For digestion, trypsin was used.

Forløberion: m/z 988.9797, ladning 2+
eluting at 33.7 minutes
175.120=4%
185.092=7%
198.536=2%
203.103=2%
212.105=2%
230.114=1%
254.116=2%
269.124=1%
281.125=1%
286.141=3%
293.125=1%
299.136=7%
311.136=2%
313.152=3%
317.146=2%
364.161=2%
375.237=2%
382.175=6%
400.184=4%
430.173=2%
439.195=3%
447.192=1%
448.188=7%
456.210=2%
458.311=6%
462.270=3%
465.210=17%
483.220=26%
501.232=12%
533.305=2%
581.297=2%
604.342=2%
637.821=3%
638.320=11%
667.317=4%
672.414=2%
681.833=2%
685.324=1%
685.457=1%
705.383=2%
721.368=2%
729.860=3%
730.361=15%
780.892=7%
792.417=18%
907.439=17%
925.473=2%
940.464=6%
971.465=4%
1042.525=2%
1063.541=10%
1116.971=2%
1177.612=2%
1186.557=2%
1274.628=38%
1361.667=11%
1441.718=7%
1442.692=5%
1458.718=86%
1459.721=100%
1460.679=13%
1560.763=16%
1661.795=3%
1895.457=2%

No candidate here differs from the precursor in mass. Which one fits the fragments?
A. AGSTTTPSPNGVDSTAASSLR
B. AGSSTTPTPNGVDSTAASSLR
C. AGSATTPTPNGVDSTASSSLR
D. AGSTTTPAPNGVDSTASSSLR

AGSTTTPSPNGVDSTAASSLR, labeled A. Matched ions (b and y): 15 for A, 11 for B, 3 for C and 7 for D.

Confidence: 0.98
Peaks accounted for:
y1: 175.120
int PS: 185.092
int TT: 203.103
int PN: 212.105
int AAS: 230.114
int PNG: 269.124
int TPS: 286.141
b4-H2O: 299.136
b4: 317.146
y3: 375.237
b5-H2O: 400.184
y4: 462.270
int PNGVD: 483.220
b6-H2O: 501.232
y5: 533.305
y6: 604.342
y13++: 637.821
b8-H2O: 685.324
y7: 705.383
y15++: 729.860
y8: 792.417
y9: 907.439
y11: 1063.541
y13: 1274.628
y14: 1361.667
y15-NH3: 1441.718
y15: 1458.718
y15 iso1: 1459.721